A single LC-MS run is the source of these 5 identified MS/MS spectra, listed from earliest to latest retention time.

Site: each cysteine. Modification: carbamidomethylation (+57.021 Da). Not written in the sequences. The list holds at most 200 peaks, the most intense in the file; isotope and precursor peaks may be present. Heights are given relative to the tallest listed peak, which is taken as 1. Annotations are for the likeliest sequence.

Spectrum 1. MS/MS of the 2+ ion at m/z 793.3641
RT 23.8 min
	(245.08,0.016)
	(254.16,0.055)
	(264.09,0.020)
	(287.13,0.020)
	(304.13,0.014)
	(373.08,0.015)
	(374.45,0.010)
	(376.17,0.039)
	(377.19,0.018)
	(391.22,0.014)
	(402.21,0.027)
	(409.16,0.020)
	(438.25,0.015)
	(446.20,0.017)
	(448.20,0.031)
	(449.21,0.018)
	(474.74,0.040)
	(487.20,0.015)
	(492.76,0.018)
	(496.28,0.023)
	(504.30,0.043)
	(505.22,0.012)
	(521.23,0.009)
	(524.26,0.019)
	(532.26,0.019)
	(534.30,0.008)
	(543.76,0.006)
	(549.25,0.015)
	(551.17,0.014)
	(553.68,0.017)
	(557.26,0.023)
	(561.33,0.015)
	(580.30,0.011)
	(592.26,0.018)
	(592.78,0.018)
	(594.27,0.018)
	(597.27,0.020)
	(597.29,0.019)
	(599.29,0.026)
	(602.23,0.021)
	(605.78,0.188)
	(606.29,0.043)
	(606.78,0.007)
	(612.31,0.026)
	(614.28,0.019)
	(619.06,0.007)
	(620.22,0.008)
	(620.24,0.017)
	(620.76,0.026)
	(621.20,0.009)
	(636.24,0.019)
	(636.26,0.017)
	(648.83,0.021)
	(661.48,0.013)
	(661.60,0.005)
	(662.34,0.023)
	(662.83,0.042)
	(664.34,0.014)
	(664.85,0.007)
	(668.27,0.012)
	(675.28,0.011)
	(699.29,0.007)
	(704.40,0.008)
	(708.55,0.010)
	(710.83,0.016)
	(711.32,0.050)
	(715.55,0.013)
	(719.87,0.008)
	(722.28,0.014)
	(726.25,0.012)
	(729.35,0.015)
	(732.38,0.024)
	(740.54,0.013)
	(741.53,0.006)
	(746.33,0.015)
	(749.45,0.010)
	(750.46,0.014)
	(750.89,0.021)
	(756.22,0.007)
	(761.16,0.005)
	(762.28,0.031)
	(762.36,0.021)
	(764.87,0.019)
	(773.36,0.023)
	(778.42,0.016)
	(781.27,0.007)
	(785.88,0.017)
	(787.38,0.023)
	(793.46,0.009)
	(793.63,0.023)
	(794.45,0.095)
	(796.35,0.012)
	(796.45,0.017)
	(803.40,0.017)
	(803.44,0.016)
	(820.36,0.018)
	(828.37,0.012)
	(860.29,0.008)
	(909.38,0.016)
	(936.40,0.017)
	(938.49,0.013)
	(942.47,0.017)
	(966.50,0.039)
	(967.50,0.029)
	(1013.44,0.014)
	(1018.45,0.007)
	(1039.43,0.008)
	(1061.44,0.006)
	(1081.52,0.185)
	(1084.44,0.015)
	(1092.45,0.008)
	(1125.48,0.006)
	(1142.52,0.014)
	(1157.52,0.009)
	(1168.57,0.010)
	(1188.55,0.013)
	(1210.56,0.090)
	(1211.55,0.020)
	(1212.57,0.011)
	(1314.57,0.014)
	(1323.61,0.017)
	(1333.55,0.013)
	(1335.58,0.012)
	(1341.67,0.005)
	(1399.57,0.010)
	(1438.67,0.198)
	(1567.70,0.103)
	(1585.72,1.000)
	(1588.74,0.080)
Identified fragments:
| m/z | ion |
|---|---|
| 245.08 | y2-H2O |
| 254.16 | b2 |
| 376.17 | y3 |
| 391.22 | b3 |
| 402.21 | b8(2+) |
| 474.74 | b9-H2O(2+) |
| 487.20 | y4-H2O |
| 504.30 | b4 |
| 505.22 | y4 |
| 521.23 | internal YDEL |
| 532.26 | b10-H2O(2+) |
| 561.33 | b5 |
| 597.27 | b11-NH3(2+) |
| 602.23 | y5-H2O |
| 605.78 | b11(2+) |
| 606.29 | b11(2+)+i |
| 620.24 | y5 |
| 662.34 | b12(2+) |
| 710.83 | b13-H2O(2+) |
| 711.32 | b13-NH3(2+) |
| 732.38 | b7 |
| 803.44 | b8 |
| 938.49 | a9 |
| 966.50 | b9 |
| 967.50 | b9+i |
| 1081.52 | b10 |
| 1210.56 | b11 |
| 1211.55 | b11+i |
| 1212.57 | b11+2i |
| 1314.57 | y12-H2O |
| 1438.67 | b13 |
| 1585.72 | parent |
Best candidate: RPHIGGNAYDELDE
Estimated confidence: high, 99%
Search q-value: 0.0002
Order not shown by the fragments: R1-P2, G6-N7

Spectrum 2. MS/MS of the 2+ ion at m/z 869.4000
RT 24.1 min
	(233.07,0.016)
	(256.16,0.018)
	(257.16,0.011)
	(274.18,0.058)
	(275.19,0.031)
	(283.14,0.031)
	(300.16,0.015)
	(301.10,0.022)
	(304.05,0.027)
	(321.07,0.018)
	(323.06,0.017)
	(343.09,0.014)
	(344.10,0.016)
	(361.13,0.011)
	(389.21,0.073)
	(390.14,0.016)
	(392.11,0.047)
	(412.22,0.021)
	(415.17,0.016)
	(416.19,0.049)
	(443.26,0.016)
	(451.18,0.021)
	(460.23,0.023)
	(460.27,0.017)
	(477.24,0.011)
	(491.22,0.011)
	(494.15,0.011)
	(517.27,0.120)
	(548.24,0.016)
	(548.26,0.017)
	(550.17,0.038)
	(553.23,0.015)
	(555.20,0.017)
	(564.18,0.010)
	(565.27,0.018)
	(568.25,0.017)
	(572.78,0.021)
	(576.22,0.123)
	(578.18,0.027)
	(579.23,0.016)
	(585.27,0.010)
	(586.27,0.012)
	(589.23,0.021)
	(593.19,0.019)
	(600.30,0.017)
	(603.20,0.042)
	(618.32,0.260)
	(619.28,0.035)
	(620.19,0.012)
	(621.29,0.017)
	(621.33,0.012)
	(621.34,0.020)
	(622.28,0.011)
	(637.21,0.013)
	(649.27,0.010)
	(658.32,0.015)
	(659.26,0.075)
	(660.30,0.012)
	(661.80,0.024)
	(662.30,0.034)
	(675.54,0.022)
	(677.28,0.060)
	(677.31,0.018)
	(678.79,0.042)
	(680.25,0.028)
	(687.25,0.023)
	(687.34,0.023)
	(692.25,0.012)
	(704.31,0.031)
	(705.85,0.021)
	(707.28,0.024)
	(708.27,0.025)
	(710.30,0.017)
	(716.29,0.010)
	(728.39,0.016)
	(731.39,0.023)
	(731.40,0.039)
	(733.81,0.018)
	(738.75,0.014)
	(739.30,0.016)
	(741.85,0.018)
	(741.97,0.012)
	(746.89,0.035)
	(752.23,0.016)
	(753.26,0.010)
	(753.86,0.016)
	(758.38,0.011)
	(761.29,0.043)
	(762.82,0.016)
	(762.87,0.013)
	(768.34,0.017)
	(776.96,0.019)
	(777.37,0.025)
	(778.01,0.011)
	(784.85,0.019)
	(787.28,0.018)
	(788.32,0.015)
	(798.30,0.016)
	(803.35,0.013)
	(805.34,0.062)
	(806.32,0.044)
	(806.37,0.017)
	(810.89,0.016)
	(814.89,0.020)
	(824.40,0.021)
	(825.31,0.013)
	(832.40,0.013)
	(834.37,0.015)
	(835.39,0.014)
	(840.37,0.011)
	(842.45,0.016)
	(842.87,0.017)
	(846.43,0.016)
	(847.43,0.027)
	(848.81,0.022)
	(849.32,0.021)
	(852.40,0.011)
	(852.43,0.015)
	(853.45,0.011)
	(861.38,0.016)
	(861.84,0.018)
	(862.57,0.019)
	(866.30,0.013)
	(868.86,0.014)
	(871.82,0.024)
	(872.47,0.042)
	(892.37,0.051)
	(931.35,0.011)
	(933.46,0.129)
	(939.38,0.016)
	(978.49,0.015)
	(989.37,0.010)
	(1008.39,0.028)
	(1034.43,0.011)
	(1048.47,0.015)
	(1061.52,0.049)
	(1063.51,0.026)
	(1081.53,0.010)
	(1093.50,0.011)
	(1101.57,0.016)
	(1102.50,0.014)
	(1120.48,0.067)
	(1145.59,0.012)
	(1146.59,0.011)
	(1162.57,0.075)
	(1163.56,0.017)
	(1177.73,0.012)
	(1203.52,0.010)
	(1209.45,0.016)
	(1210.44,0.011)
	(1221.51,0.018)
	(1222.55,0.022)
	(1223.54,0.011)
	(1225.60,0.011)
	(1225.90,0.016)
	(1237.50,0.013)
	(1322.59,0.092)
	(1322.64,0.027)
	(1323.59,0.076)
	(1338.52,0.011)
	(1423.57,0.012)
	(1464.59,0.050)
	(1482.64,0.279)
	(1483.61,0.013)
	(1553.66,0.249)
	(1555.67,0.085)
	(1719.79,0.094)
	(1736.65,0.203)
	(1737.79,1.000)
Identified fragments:
| m/z | ion |
|---|---|
| 256.16 | b3 |
| 274.18 | y2 |
| 389.21 | y3 |
| 390.14 | internal CTQ |
| 392.11 | internal ACC |
| 416.19 | b4 |
| 517.27 | y5 |
| 550.17 | internal CCTQ |
| 572.78 | y11-H2O(2+) |
| 576.22 | b5 |
| 600.30 | y6-H2O |
| 618.32 | y6 |
| 659.26 | b6-H2O |
| 661.80 | y12(2+) |
| 662.30 | y12(2+)+i |
| 677.28 | b6 |
| 731.40 | y7 |
| 768.34 | y14-H2O(2+) |
| 788.32 | b7-NH3 |
| 805.34 | b7 |
| 846.43 | y8 |
| 892.37 | b8 |
| 933.46 | y9 |
| 989.37 | b9-H2O |
| 1061.52 | y10 |
| 1120.48 | b10 |
| 1162.57 | y11 |
| 1203.52 | b11-H2O |
| 1221.51 | b11 |
| 1322.59 | y12 |
| 1323.59 | y12+i |
| 1464.59 | b14 |
| 1482.64 | y13 |
| 1553.66 | y14 |
| 1737.79 | parent |
Best candidate: ALACCTQSDITGADVR
Estimated confidence: high, 99%
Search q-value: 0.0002
Order not shown by the fragments: A1-L2, G12-A13, V15-R16

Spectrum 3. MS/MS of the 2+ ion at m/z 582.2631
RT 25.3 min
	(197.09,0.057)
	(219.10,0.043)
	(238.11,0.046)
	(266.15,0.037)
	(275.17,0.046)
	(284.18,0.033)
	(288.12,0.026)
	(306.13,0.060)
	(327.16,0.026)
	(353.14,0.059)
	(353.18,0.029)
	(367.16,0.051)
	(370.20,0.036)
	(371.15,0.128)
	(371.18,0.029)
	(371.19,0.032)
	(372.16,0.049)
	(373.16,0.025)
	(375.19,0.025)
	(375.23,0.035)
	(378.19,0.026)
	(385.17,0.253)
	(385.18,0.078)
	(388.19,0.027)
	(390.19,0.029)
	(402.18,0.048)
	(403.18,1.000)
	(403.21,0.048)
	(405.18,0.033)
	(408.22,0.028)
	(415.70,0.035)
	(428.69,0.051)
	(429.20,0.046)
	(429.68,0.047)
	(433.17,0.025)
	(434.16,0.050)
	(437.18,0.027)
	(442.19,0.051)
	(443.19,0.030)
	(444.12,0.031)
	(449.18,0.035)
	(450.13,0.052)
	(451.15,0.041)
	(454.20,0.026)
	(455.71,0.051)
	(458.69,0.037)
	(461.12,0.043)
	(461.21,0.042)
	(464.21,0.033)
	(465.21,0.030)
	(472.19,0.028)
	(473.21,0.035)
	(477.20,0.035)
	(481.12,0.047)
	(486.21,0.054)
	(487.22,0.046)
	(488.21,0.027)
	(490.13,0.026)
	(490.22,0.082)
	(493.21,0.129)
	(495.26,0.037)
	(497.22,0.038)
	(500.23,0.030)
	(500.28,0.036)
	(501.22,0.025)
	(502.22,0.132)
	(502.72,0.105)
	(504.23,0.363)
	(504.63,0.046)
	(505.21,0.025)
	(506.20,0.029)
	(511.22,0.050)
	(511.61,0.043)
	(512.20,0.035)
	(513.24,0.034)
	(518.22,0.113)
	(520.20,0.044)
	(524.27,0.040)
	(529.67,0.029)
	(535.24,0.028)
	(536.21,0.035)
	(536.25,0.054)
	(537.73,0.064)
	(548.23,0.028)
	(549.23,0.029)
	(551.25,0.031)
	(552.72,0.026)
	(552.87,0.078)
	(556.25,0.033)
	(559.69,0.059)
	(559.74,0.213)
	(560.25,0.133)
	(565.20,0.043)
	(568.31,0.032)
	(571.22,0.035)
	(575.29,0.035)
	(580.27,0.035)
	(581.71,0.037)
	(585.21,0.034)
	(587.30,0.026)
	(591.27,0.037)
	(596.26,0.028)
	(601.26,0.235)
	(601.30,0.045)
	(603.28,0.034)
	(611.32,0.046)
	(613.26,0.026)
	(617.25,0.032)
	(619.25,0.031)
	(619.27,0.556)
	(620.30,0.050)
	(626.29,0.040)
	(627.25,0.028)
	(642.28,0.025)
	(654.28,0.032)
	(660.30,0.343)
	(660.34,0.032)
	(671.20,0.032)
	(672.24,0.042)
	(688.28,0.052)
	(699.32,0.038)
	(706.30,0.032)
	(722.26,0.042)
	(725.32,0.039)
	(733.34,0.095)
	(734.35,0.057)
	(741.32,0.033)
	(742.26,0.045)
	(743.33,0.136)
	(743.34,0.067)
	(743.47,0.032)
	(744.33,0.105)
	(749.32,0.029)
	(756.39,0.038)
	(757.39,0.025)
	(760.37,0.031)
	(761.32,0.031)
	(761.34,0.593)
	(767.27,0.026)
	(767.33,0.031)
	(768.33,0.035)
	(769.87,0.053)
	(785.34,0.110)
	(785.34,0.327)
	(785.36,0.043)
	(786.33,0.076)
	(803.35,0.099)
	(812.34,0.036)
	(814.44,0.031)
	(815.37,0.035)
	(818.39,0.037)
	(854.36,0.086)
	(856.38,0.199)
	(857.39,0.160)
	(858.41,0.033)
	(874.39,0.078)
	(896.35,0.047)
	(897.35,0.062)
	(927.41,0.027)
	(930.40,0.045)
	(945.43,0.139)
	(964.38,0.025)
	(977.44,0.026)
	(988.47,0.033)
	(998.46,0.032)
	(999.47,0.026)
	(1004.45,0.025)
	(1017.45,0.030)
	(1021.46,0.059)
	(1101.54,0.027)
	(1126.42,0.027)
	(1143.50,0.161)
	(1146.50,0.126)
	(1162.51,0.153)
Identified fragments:
| m/z | ion |
|---|---|
| 219.10 | y2 |
| 288.12 | y3-H2O |
| 306.13 | y3 |
| 327.16 | internal APAS |
| 385.17 | y4-H2O |
| 403.18 | y4 |
| 504.23 | y5 |
| 513.24 | b6 |
| 518.22 | internal PASDF |
| 619.27 | internal PASDFT |
| 642.28 | b7-H2O |
| 660.30 | b7 |
| 743.34 | b8-H2O |
| 761.34 | b8 |
| 927.41 | b10-H2O |
| 945.43 | b10 |
| 998.46 | b11-H2O |
| 1021.46 | y10 |
Best candidate: AAPASDFTPSAE
Estimated confidence: high, 99%
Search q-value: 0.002
Order not shown by the fragments: P3-D6, A11-E12

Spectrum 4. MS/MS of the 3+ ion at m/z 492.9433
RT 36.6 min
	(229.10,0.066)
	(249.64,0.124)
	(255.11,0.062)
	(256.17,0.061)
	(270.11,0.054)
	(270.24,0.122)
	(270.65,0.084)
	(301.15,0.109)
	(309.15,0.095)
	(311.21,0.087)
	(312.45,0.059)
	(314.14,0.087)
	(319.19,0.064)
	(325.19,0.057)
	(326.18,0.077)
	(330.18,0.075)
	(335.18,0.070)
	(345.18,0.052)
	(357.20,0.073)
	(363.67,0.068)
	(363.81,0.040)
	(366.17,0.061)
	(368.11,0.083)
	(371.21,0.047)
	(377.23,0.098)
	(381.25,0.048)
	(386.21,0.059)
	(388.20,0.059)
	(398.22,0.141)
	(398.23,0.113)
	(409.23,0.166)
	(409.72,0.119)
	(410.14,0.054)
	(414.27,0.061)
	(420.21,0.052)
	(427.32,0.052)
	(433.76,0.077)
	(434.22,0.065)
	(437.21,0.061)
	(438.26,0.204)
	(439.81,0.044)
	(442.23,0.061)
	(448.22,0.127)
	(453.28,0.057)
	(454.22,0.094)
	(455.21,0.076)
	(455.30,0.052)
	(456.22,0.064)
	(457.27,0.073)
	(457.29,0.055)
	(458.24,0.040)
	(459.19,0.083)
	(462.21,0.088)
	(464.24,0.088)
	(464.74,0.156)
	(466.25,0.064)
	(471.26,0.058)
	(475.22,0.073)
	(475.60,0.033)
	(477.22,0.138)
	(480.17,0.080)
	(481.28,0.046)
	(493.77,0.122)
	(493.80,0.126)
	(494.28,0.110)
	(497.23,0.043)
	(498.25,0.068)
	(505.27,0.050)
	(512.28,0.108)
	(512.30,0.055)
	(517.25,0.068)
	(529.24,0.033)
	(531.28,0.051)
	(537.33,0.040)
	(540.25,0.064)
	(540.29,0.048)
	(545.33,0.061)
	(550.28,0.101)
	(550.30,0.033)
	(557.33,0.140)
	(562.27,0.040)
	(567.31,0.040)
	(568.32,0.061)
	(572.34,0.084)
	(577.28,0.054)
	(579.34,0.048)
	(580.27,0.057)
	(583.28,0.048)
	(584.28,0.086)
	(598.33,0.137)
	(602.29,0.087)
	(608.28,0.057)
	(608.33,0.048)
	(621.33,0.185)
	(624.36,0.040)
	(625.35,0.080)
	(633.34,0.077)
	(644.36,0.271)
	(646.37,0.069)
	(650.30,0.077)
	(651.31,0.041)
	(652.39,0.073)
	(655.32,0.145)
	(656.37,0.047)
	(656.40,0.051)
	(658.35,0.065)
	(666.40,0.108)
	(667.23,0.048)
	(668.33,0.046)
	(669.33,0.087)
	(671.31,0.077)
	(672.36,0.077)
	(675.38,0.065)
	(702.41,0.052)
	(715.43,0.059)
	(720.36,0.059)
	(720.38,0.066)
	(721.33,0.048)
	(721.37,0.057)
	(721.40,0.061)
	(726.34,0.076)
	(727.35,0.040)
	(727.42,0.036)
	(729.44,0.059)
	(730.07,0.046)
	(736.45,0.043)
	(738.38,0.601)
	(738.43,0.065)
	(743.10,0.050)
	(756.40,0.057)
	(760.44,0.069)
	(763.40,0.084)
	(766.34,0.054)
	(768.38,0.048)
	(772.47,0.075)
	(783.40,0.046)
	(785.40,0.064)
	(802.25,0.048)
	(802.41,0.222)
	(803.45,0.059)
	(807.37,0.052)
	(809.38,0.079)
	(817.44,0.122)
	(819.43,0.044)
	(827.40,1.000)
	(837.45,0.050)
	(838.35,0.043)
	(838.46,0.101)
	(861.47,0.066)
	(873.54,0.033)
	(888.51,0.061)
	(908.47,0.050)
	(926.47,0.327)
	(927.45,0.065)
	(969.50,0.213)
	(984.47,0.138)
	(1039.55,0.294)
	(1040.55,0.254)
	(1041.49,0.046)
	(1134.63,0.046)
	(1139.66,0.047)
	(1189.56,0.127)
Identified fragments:
| m/z | ion |
|---|---|
| 270.65 | y4(2+) |
| 325.19 | b3 |
| 363.67 | y6(2+) |
| 366.17 | internal DHL |
| 438.26 | b4 |
| 540.29 | y4 |
| 625.35 | y11(2+) |
| 655.32 | y5 |
| 726.34 | y6 |
| 809.38 | y7-H2O |
| 827.40 | y7 |
| 908.47 | y8-H2O |
| 926.47 | y8 |
| 1039.55 | y9 |
| 1040.55 | y9+i |
| 1134.63 | y10-H2O |
Best candidate: INPLIVTADDHLR
Estimated confidence: high, 99%
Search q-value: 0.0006
Order not shown by the fragments: I1-N2, D10-R13

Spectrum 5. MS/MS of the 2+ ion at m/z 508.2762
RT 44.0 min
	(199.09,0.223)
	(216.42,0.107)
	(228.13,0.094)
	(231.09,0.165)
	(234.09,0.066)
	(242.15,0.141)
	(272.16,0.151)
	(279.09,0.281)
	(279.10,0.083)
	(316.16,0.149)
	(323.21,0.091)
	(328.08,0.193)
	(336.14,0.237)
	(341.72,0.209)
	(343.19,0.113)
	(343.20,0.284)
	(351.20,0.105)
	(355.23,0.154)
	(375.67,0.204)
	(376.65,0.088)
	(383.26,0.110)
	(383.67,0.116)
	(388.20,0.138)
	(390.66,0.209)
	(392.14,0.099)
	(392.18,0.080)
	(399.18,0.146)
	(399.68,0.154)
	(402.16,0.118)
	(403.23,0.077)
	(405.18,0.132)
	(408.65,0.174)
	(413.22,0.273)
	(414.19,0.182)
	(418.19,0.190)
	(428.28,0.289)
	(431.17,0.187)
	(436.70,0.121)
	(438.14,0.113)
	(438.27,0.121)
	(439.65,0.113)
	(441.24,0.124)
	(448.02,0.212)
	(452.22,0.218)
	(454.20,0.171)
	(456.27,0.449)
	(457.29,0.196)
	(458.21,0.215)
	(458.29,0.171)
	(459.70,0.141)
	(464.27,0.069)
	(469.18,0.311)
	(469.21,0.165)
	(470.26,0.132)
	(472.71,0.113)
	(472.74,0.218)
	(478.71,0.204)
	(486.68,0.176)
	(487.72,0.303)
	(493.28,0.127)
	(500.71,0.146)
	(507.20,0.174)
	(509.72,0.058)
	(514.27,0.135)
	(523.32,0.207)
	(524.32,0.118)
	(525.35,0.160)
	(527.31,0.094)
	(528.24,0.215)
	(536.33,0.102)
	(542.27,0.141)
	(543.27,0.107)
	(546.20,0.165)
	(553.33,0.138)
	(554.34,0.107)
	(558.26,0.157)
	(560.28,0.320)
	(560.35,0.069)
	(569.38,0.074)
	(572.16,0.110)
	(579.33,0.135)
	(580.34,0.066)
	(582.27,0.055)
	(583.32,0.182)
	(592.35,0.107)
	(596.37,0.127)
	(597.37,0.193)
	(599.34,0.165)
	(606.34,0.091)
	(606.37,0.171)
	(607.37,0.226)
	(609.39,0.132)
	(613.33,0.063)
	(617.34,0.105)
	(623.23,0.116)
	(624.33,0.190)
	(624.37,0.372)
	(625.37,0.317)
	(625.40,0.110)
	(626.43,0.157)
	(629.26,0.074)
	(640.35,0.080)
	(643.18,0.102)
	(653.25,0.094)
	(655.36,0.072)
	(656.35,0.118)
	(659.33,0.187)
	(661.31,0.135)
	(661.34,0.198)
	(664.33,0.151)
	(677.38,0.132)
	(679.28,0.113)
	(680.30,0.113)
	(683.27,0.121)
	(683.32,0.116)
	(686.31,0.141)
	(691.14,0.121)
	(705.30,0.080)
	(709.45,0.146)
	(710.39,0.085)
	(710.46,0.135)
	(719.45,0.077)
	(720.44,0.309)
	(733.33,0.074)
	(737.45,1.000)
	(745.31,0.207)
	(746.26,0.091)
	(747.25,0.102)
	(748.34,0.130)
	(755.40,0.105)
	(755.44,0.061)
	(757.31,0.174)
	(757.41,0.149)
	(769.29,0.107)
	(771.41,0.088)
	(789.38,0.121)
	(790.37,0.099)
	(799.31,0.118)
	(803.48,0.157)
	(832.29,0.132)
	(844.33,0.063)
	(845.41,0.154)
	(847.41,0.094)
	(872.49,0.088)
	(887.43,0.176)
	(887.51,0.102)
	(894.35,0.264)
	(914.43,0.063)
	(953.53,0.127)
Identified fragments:
| m/z | ion |
|---|---|
| 242.15 | b3 |
| 279.10 | y2 |
| 355.23 | b4 |
| 392.18 | y3 |
| 428.28 | a5 |
| 438.27 | b5-H2O |
| 456.27 | b5 |
| 542.27 | y5-H2O |
| 553.33 | b6 |
| 560.28 | y5 |
| 596.37 | a7 |
| 606.37 | b7-H2O |
| 624.37 | b7 |
| 709.45 | a8 |
| 710.46 | a8+i |
| 719.45 | b8-H2O |
| 737.45 | b8 |
Best candidate: IAGITPAIME
Estimated confidence: high, 98%
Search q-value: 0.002
Order not shown by the fragments: I1-G3, M9-E10

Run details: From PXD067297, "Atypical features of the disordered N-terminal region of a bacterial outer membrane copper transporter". The biological material was derived from Caulobacter vibrioides NA1000. Experimental condition: strain: NA1000; medium: PYE. The peptides come from proteins digested with trypsin. Spectra from timsTOF Pro.